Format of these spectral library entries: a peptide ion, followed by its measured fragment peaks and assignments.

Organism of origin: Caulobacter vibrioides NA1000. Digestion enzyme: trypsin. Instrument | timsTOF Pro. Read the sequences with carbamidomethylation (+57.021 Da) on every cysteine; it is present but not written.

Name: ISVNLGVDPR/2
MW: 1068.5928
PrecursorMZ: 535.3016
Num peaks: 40
228.133 4 internal-NL
255.143 7 y2-NH3
272.168 100 y2
282.180 7 b3-H2O
282.187 5
301.149 13 internal-SVN
369.211 6
385.205 6 internal-LGVD
386.236 5 a4
387.196 4 y3
396.218 3 b4-H2O
397.205 5 b4-NH3
408.229 3
414.231 16 b4
453.244 7
469.247 6 y4-NH3
482.296 9
486.265 9 y4
499.248 7
499.322 10 a5
510.292 7 b5-NH3
527.311 11
527.325 7 b5
543.287 93 y5
552.311 5
567.308 4 b6-NH3
567.325 4
598.321 4
656.373 55 y6
753.384 9 y7-NH3
770.413 96 y7
781.380 10
782.433 3
798.430 4 b8
852.453 5 y8-NH3
869.483 30 y8
938.494 8 y9-H2O
956.517 41 y9
966.497 3
967.476 5
How sure: very high

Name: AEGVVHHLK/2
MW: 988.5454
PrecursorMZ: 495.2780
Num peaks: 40
251.144 7
275.121 5
317.190 12
317.199 5 y5++
329.180 8
336.202 5 internal-VVH
348.164 4
357.168 8
358.177 5
366.727 4 y6++
374.194 5 internal-VHH
397.252 20 y3
406.214 3
417.203 3
431.223 5
442.756 4
450.758 4 y8-H2O++
459.761 11 y8++
486.271 14 parent-H2O++
502.286 6
530.277 4
532.270 6
534.312 31 y4
534.329 4
544.302 6
565.321 4
589.292 5
593.307 7 b6
633.379 41 y5
643.346 4
643.365 12
706.390 4
730.362 10 b7
733.451 6
789.470 100 y7
791.505 4
816.445 4
843.447 12 b8
900.498 6 y8-H2O
989.551 71 parent
How sure: very high

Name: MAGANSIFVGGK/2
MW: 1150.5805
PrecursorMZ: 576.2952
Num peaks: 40
203.078 16
203.114 17
243.607 15
260.104 39 b3
271.106 14
321.151 12
359.173 16
360.223 69 y4
365.239 12
383.167 12
417.196 12
433.083 14
433.683 14
438.209 13
439.672 15
469.181 13
487.187 17
507.289 77 y5
512.212 22
522.743 15
564.259 12
578.251 14
597.338 15
620.376 21 y6
632.355 14
644.297 13
706.376 18
707.414 64 y7
734.399 20
737.257 13
744.300 13
808.421 12
821.443 26 y8
822.452 46
876.395 13
949.474 16
949.507 100 y10
1020.541 23 y11
1103.462 42
1152.582 52
How sure: very high

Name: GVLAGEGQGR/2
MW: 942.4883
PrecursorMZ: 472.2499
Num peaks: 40
215.109 3
270.183 8 b3
305.105 3
320.609 4
384.197 4
392.714 4
393.725 4
394.205 7 y8++
417.218 27 y4
432.671 3
433.166 4
440.666 6
454.687 3
455.234 3
459.246 4
533.305 13
546.258 11 y5
557.255 5
558.309 13
586.252 4 y6-NH3
603.281 76 y6
613.321 7
621.240 3
630.194 3
639.279 4
657.282 3
659.325 15
674.321 100 y7
674.350 6
678.263 12
689.394 19
701.393 3
727.393 5
757.386 3
786.450 5
787.405 52 y8
791.378 4
831.363 3
848.369 19
884.339 15
How sure: very high